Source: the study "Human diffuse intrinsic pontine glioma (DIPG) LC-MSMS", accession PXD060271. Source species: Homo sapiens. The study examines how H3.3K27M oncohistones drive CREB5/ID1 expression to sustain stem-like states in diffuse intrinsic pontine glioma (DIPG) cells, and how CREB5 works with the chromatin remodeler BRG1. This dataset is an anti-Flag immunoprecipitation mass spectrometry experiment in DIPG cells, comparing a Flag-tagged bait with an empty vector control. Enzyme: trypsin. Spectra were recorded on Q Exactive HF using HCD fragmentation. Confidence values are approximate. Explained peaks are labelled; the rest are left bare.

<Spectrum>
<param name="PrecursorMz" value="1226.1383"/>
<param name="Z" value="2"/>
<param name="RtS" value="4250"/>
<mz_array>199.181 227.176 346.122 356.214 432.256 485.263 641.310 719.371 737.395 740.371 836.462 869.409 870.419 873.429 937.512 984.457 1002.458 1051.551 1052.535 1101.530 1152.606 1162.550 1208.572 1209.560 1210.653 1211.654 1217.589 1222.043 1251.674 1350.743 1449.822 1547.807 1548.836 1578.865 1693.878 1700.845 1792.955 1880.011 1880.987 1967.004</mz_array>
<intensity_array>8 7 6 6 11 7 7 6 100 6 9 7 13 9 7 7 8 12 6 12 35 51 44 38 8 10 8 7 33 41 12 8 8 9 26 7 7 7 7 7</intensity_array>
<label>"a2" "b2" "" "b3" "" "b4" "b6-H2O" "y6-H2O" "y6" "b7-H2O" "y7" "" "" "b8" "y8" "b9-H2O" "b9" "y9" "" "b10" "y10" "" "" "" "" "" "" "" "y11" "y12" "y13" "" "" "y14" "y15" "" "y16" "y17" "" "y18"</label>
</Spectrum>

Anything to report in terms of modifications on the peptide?
No, there is none to report.

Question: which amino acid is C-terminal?
The residue is lysine (K).

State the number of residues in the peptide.
22 amino acid residues.

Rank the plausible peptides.
LIEESSVDEVVVTNTVPHEVQK
Confidence in the match: high, 99%
Other contenders: none

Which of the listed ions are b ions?
b2, b3, b4, b8, b9 and b10.